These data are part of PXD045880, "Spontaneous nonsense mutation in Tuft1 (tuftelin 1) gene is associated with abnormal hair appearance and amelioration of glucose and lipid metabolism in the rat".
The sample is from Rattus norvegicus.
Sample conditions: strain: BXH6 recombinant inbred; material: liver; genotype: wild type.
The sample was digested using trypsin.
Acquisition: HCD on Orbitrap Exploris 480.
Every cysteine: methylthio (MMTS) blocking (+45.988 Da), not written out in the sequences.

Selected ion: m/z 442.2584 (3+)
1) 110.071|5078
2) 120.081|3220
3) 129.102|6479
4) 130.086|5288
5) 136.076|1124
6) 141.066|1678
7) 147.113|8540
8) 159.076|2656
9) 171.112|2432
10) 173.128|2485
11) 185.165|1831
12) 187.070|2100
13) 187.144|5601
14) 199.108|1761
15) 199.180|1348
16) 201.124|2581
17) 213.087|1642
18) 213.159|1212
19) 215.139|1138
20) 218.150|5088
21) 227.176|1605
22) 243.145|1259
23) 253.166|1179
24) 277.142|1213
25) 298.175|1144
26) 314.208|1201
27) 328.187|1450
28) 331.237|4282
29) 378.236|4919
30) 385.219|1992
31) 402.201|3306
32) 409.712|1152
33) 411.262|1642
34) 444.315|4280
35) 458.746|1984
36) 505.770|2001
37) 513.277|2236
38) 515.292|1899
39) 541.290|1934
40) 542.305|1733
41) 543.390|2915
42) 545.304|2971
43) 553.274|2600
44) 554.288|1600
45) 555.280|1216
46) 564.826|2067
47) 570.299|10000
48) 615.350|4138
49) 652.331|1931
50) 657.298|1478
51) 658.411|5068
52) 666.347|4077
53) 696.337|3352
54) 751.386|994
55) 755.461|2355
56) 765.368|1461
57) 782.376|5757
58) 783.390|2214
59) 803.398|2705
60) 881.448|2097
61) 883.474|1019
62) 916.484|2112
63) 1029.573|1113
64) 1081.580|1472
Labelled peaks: y1 147.113 | y2 218.150 | y3 331.237 | y4 444.315 | y5 543.390 | y6 658.411 | y7 755.461 | y7²⁺ 378.236 | b3 385.219 | b4 513.277 | b5 570.299 | b7 782.376 | b8 881.448 | y1-H2O 129.102 | y1-NH3 130.086 | y2-NH3 201.124 | y3-NH3 314.208 | b2-NH3 253.166 | b5-NH3 553.274 | b5-NH3²⁺ 277.142 | b10-H2O²⁺ 545.304 | a5 542.305 | int(VL-CO) 185.165 | int(LL-CO) 199.180 | int(PD) 213.087 | int(VL) 213.159 | int(LL) 227.176 | int(DVL) 328.187
Putative peptide: LRDQGPDVLLAK, near certain
Chemical formula: C58H101N17O18
Calculated mass: 1323.7510 Da
Precursor mass error: +1.7 ppm
Bonds covered: 9 of 11
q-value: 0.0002
From protein: Inter alpha-trypsin inhibitor, heavy chain 4 (Itih4, F7EYF5)
Protein positions: 497-508
Protein's organism: Rattus norvegicus
Neutral mass: 1323.753 Da